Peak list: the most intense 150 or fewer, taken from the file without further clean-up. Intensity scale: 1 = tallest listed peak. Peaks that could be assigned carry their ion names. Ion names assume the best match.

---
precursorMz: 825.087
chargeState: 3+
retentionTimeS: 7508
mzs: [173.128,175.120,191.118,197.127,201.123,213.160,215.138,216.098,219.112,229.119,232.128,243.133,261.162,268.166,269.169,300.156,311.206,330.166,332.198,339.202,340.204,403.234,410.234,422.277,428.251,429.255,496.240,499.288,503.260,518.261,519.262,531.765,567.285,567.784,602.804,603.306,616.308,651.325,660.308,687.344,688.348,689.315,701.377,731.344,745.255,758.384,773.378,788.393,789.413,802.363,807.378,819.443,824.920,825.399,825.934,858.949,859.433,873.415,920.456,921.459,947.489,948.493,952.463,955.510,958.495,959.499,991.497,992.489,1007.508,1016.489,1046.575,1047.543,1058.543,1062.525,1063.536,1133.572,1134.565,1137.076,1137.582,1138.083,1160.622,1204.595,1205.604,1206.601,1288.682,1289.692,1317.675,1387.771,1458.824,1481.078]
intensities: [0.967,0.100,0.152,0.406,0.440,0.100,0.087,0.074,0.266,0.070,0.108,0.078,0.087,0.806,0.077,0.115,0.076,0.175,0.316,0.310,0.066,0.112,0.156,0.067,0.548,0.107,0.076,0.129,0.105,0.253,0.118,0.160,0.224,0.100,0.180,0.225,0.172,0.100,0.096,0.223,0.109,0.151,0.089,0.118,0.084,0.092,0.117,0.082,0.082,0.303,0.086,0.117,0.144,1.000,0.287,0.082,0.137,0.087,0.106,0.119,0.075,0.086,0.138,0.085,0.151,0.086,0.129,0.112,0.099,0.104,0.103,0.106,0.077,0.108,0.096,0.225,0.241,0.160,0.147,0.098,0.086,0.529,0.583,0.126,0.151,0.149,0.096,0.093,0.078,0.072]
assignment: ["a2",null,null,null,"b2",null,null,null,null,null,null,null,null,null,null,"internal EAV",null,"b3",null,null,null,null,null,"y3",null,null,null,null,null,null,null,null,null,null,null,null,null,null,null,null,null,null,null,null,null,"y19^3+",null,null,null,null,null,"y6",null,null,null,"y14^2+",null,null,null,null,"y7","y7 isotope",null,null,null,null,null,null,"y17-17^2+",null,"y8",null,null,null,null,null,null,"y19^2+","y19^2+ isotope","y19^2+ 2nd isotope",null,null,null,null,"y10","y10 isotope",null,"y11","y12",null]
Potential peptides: {"TVELQDAEEAVELVQYAYFKK": 0.99}
Modifications: none | Matched intensity: 21% | Bonds covered: 10 of 20 | Order not fixed by the main ion series: T1-V2, L4-A7, E12-L13, Y16-Y18, F19-K21

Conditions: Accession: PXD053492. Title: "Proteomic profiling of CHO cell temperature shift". Derived from Cricetulus griseus. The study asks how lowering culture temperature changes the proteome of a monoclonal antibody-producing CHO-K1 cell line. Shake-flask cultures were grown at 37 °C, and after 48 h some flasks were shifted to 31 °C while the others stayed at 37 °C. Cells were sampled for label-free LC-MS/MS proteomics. The sample: strain: CHO-K1 (monoclonal antibody producing); material: cells; medium: SFM-II; treatment: 37 °C (no shift). The protein sample was treated with trypsin for digestion. These are HCD spectra acquired on Orbitrap Eclipse.